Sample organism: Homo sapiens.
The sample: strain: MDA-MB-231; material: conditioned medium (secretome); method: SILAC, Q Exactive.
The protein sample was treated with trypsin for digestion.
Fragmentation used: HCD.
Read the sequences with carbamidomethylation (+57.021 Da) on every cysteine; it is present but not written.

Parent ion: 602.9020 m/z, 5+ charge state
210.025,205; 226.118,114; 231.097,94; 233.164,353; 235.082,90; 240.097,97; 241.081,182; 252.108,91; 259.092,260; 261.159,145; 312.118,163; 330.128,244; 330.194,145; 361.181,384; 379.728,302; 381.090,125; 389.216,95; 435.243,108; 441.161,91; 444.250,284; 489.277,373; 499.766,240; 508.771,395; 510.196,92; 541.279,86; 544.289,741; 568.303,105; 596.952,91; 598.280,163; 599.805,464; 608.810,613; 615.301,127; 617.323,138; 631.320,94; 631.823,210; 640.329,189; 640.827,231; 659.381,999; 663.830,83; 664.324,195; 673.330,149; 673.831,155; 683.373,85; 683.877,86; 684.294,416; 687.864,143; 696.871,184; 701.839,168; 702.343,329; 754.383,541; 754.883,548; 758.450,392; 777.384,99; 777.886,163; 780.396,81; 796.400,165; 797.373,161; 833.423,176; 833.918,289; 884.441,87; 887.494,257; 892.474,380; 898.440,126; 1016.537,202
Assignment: LFQQQKHPQGSLDTGEEAEEVGLKGER
ID confidence: almost certain, 99%
PTMs: none | Monoisotopic mass: 3009.4792 Da | Mass error: -1.8 ppm | Cleavages seen: 16 of 26 | Observed mass: 3009.474 Da | Order not shown by the fragments: L1-F2, Q4-Q9, G10-S11, G22-L23, G25-R27
Fragment assignments:
226.118 int(PQ)
231.097 int(EE-CO)
233.164 a_2+
241.081 int(EE-H2O)
259.092 int(EE)
261.159 b_2+
312.118 int(EEA-H2O)
330.128 int(EEA)
330.194 y_6++
361.181 y_3+
379.728 y_7++
389.216 b_3+
435.243 y_8-H2O++
444.250 y_8++
489.277 y_4+
499.766 y_9-H2O++
508.771 y_9++
544.289 y_10++
568.303 b_9++
598.280 int(PQGSLD)
599.805 y_11-H2O++
608.810 y_11++
631.320 b_11-H2O++
640.329 b_11++
640.827 b_11++ M+1
659.381 y_6+
664.324 y_12-H2O++
673.330 y_12++
673.831 y_12++ M+1
687.864 b_12-H2O++
696.871 b_12++
701.839 y_13++
754.383 b_13++
754.883 b_13++ M+1
758.450 y_7+
796.400 b_14-NH3++
833.423 b_15++
833.918 b_15++ M+1
887.494 y_8+
892.474 b_7-H2O+
1016.537 y_9+